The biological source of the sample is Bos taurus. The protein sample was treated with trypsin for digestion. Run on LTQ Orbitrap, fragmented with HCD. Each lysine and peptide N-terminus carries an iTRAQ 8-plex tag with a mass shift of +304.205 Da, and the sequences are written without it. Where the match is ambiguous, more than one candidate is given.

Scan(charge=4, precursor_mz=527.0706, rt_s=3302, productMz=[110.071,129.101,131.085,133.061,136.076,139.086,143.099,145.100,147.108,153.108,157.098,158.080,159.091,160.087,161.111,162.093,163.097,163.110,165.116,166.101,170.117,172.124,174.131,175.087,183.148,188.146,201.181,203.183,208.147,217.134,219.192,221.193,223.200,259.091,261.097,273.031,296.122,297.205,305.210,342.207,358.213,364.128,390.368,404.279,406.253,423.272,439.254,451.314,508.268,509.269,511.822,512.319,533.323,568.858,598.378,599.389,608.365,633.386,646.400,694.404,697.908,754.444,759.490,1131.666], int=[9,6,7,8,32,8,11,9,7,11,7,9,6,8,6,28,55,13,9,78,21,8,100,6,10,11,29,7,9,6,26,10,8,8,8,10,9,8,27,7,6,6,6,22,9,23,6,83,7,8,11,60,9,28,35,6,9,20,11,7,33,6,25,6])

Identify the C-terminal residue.
Lysine, written K.

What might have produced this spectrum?
#1 TQGKIEELFK, 0.99

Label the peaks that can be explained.
| m/z | ion |
|---|---|
| 305.210 | tag ion |
| 406.253 | b1 |
| 451.314 | y1 |
| 512.319 | b4^2+ |
| 568.858 | b5^2+ |
| 598.378 | y2 |
| 633.386 | b6^2+ |
| 697.908 | b7^2+ |
| 754.444 | b8^2+ |

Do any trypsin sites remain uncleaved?
No cut occurred after K4, so the count is 1.

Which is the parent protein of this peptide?
Serpin A3-1 (SERPINA3-1, Q9TTE1), residues 182 to 191; the same sequence is also encoded elsewhere (other genes: 6).

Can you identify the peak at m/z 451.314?
The peak at m/z 451.314 is y1: the last residue (K), charge 1+.